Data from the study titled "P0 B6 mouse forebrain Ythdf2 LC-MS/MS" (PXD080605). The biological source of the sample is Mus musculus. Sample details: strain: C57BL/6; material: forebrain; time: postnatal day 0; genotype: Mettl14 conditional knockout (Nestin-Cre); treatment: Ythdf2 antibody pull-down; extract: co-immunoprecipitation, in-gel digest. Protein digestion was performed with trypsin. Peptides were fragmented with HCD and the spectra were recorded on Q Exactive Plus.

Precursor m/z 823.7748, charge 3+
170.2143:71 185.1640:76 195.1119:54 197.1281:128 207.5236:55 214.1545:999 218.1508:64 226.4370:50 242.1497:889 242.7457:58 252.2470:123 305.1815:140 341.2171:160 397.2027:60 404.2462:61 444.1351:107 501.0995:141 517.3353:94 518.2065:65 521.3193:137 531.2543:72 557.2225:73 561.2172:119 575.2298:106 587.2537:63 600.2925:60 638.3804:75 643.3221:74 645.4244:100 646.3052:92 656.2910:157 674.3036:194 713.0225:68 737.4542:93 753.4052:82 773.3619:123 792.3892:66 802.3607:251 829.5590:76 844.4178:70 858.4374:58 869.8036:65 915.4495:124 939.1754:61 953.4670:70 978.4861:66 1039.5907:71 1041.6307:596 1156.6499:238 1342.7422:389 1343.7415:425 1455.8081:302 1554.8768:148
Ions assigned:
- y2, 218.1508
- y3, 305.1815
- y4, 404.2462
- y5, 517.3353
- y6, 645.4244
- y8, 829.5590
- y10, 1041.6307
- y10++, 521.3193
- y11, 1156.6499
- y12, 1342.7422
- y13, 1455.8081
- y14, 1554.8768
- b2, 242.1497
- b3, 341.2171
- b6, 600.2925
- b8, 802.3607
- b9, 915.4495
- a2, 214.1545
- y12 isotope, 1343.7415
Sequence: (cam)-IAVGSDSDLVIWDPDALKIVSAK
Probability correct: 0.75
Not ruled out: none of these, probability 0.25